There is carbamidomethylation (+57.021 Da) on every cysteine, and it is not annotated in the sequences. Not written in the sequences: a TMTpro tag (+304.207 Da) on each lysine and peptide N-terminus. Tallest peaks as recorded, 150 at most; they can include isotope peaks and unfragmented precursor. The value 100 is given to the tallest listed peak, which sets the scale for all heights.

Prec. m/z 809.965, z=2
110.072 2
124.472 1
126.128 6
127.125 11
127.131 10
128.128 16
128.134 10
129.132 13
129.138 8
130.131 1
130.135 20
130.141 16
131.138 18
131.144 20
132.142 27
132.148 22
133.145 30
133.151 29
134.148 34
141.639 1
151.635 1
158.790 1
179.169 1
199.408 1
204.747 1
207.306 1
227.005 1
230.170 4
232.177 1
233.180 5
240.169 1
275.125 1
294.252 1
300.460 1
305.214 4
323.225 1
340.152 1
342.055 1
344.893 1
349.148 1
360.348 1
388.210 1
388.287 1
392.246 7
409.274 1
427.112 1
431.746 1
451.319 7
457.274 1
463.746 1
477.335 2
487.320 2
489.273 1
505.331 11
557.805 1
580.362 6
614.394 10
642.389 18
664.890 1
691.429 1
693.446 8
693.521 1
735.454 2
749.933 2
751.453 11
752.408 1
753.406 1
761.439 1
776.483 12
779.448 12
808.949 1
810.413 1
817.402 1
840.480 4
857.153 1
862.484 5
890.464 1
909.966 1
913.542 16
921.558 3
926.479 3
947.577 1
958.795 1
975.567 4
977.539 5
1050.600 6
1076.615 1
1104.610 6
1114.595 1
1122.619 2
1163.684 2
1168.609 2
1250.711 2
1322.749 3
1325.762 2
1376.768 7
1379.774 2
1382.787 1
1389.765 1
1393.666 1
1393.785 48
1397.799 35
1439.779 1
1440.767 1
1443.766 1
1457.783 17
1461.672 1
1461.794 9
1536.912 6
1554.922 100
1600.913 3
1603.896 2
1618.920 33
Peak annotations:
- y1, 451.319
- y2, 580.362
- y3, 693.446
- y4, 840.480
- y5, 977.539
- y5++, 489.273
- y6, 1114.595
- y6++, 557.805
- b1, 392.246
- b2, 505.331
- b3, 642.389
- b4, 779.448
- b5, 926.479
- b5++, 463.746
- b7, 1168.609
- y4-CH4SO, 776.483
- y5-CH4SO, 913.542
- y5-CH4SO++, 457.274
- y6-CH4SO, 1050.600
- y7-CH4SO, 1163.684
- b2-H2O, 487.320
- b4-H2O, 761.439
- b5-CH4SO, 862.484
- b6-CH4SO, 975.567
- b7-CH4SO, 1104.610
- a2, 477.335
- a3, 614.394
- a4, 751.453
- precursor, 1618.920
- int LHH, 388.210
- Imm-H, 110.072
- cleaved tag, 305.214
- reporter, 126.128
- reporter, 127.125
- reporter, 127.131
- reporter, 128.128
- reporter, 128.134
- reporter, 129.132
- reporter, 129.138
- reporter, 130.131
- reporter, 130.135
- reporter, 130.141
- reporter, 131.138
- reporter, 131.144
- reporter, 132.142
- reporter, 132.148
- reporter, 133.145
- reporter, 133.151
- reporter, 134.148
Best hit: SLHHM(ox)IEK (confidence 99%)
Modified residues: oxidation on M5
Theoretical neutral mass: 1617.9158 Da
Bond coverage: 7 of 7
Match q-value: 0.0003
Taxon: Python bivittatus

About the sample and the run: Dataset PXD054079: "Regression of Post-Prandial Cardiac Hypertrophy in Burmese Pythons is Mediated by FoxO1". Sample source (organism): Python bivittatus. Experimental condition: material: heart ventricle tissue; mixed: pooled feeding timepoints (TMT multiplex). Proteolysis: trypsin. Measured on Q Exactive HF-X. Fragment peaks have been charge-reduced to 1+ wherever their charge could be determined.